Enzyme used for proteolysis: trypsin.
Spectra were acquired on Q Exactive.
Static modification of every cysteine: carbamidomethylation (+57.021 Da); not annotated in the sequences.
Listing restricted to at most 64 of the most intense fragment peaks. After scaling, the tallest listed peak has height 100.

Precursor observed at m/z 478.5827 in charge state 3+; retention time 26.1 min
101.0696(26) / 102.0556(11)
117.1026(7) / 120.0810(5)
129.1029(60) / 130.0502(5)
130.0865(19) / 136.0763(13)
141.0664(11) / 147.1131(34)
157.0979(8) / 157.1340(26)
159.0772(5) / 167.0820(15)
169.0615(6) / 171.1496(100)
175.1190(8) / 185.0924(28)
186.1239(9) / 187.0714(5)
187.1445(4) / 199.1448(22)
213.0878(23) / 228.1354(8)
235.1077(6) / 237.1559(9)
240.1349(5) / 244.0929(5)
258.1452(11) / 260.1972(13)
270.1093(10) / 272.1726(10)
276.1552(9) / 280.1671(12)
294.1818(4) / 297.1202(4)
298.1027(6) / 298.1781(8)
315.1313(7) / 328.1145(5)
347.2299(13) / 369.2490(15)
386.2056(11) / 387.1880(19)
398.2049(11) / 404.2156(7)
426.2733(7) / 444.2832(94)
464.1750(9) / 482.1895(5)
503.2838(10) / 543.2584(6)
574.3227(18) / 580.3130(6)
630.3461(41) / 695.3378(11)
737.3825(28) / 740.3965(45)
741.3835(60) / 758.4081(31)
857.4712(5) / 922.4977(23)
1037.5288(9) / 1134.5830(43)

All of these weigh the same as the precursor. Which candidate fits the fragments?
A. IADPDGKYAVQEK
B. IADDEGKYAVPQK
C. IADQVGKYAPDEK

Choice A, IADPDGKYAVQEK. Matched b and y ion counts: 9 for A, 2 for B and 3 for C.

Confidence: 0.99
Ions assigned: 101.07 is imm(Q), 102.06 is imm(E), 129.10 is y1-H2O, 130.09 is y1-NH3, 136.08 is imm(Y), 147.11 is y1, 157.13 is a2, 258.15 is y2-H2O, 270.11 is PDG internal, 276.16 is y2, 328.11 is DPD internal, 386.21 is y3-H2O, 387.19 is y3-NH3, 398.20 is PDGK internal, 404.22 is y3, 503.28 is y4, 574.32 is y5, 737.38 is y6, 922.50 is y8, 1037.53 is y9, 1134.58 is y10